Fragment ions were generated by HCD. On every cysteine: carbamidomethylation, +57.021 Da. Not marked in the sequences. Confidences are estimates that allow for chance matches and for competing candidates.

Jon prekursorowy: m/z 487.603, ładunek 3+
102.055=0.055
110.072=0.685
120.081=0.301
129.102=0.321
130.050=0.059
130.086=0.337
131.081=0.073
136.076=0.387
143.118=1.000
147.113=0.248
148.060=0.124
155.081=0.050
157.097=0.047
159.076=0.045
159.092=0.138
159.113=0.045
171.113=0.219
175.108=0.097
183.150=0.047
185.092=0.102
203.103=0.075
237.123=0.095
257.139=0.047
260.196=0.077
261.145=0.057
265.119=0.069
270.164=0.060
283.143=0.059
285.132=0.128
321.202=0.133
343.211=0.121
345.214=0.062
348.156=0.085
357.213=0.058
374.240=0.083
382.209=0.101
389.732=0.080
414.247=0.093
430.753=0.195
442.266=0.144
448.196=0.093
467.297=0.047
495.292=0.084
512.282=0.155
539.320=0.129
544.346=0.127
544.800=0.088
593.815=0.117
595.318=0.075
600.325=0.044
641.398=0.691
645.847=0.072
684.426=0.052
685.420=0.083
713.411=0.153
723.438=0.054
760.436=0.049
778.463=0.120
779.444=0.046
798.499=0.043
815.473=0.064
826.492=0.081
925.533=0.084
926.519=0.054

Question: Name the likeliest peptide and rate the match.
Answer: GLTTYFHPGINLK
Assignment confidence: very high

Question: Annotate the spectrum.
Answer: 110.072 imm(H); 120.081 imm(F); 129.102 y1-H2O; 130.086 y1-NH3; 136.076 imm(Y); 143.118 a2; 147.113 y1; 155.081 internal PG; 171.113 b2; 175.108 internal TT-CO; 185.092 internal TT-H2O; 203.103 internal TT; 237.123 internal TY-CO; 257.139 internal FH-CO; 260.196 y2; 265.119 internal TY; 285.132 internal FH; 321.202 y6 2+; 357.213 y3-NH3; 374.240 y3; 382.209 internal PGIN; 389.732 y7 2+; 448.196 internal YFH; 495.292 internal PGINL; 544.346 y5; 544.800 y9 2+; 595.318 y10 2+; 641.398 y6; 645.847 y11 2+; 778.463 y7; 925.533 y8

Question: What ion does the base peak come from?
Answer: Ion a2 is the peak at m/z 143.118: the first 2 residues (GL), charge 1+, minus CO.